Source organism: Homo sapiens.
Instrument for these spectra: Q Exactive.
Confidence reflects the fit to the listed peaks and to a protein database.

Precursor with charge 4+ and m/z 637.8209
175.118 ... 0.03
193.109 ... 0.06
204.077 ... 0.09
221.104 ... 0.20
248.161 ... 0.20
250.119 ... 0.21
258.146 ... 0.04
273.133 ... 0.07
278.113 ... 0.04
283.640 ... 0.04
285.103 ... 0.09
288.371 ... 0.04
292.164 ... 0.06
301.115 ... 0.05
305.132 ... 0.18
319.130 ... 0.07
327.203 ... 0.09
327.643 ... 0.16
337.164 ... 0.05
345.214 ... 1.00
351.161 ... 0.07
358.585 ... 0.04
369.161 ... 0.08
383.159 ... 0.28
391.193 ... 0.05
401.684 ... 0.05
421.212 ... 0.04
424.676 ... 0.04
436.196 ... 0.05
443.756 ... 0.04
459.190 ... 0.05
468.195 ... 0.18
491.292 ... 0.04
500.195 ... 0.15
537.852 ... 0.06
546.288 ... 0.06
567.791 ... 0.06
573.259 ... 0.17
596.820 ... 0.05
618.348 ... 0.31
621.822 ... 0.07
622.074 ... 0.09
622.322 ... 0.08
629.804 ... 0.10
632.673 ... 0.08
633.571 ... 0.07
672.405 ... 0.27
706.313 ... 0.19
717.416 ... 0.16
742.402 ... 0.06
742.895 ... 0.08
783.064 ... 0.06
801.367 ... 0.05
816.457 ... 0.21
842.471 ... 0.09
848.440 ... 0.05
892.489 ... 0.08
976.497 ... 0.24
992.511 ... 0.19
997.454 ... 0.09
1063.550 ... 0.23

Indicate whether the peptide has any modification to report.
Yes, it bears oxidation on M2.

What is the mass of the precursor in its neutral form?
In daltons, 2547.254, from (m/z − 1.00728) × 4.

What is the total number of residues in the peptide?
It has 24 residues.

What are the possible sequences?
1. HM[Oxidation]ASGHQTSLYKKAGSMVSSVPTK (0.99)

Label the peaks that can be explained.
248.161 y2 | 345.214 y3 | 618.348 y6 | 717.416 y7 | 992.511 y10 | 1063.550 y11 | 892.489 y17++ | 285.103 b2 | 500.195 b5 | 319.130 b6++ | 383.159 b7++ | 327.203 y3-H2O | 221.104 b2-CH4SO | 436.196 b5-CH4SO | 573.259 b6-CH4SO | 424.676 b8-H2O++ | 468.195 b9-H2O++ | 621.822 p-CH4SO++++ | 633.571 p-NH3++++ | 292.164 internal YK | 491.292 internal YKKA | 622.074 p-CH4SO++++ iso1 | 622.322 p-CH4SO++++ iso2